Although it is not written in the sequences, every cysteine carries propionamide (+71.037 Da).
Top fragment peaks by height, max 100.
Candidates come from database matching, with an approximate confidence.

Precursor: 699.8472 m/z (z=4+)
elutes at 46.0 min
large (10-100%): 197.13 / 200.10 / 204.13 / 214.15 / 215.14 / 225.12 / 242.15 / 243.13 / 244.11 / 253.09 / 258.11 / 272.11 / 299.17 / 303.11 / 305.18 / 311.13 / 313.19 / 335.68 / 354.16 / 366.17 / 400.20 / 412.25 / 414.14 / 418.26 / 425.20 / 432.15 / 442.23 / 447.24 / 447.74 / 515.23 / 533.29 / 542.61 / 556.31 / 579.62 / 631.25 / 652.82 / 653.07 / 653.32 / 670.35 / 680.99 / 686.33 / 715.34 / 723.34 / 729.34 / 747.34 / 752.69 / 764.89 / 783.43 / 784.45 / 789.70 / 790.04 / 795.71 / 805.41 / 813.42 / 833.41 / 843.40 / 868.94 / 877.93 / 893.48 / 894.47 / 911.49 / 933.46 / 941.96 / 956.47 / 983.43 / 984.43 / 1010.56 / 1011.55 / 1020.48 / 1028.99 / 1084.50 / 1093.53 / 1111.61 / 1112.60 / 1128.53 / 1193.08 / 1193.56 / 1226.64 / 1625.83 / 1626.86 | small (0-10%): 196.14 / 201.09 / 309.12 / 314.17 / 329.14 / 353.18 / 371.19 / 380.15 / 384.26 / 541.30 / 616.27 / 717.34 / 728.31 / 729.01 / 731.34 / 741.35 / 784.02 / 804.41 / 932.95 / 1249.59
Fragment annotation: y2 +GK at 204.13 | y3 +T at 305.18 | y4 +I at 418.26 | y5 +D at 533.29 | y6 +H at 670.35 | y6^2 at 335.68 | y7 +I at 783.43 | y8 +Q at 911.49 | y9 +V at 1010.56 | y10 +T at 1111.61 | y10^2 at 556.31 | y11 +D at 1226.64 | y13^2 +CK at 764.89 | y14 +P at 1625.83 | y14^2 at 813.42 | y14^3 at 542.61 | y15^2 +E at 877.93 | y16^2 +Q at 941.96 | y17^2 +C at 1028.99 | y17^3 at 686.33 | y18^3 +Q at 729.01 | y19^2 +A at 1128.53 | y19^3 at 752.69 | y20^3 +E at 795.71 | y21^2 +L at 1249.59 | y21^3 at 833.41 | b3 +VAQ at 299.17 | b4 +L at 412.25 | b5 +E at 541.30 | y6-NH3 at 653.32 | y8-H2O at 893.48 | y8-NH3 at 894.47 | y8-H2O^2 at 447.24 | y8-NH3^2 at 447.74 | y14-H2O^2 at 804.41 | y15-H2O^2 at 868.94 | y16-H2O^2 at 932.95 | y16-NH3^2 at 933.46 | y17-NH3^2 at 1020.48 | y18-NH3^2 at 1084.50 | a4 at 384.26 | internal IT-H2O at 197.13 | internal AQ at 200.10 | internal EA at 201.09 | internal QL-CO at 214.15 | internal IT at 215.14 | internal LE-H2O at 225.12 | internal QL at 242.15 | internal LE at 243.13 | internal PC-CO at 244.11 | internal HD at 253.09 | internal QE at 258.11 | internal PC at 272.11 | internal QC at 303.11 | internal EAQ-H2O at 311.13 | internal AQL at 313.19 | internal LEA at 314.17 | internal EAQ at 329.14 | internal QLE-H2O at 353.18 | internal IHD at 366.17 | internal QLE at 371.19 | internal PCK at 400.20 | internal CQE-H2O at 414.14 | internal CQE at 432.15 | internal AQLE at 442.23 | internal PCKD at 515.23 | internal PCKDT at 616.27 | internal PCKDTV at 715.34 | y18^3 iso1 at 729.34
Peptide: VAQLEAQCQEPCKDTVQIHDITGK
ID confidence: 99%
Intensity explained: 78%
Backbone bonds with an ion: 19 of 23
Protein match: Fibrinogen gamma chain (FGG, P02679)
Residues: 154-177
Neutral mass: 2795.360 Da

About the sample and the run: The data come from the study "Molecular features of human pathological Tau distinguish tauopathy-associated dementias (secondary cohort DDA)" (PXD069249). Species of origin: Homo sapiens. Sample conditions: material: brain tissue, Brodmann area 39; extract: sarkosyl-insoluble fraction; clinical group: Pick's disease. The protease here was trypsin. Measured on Q Exactive HF (HCD).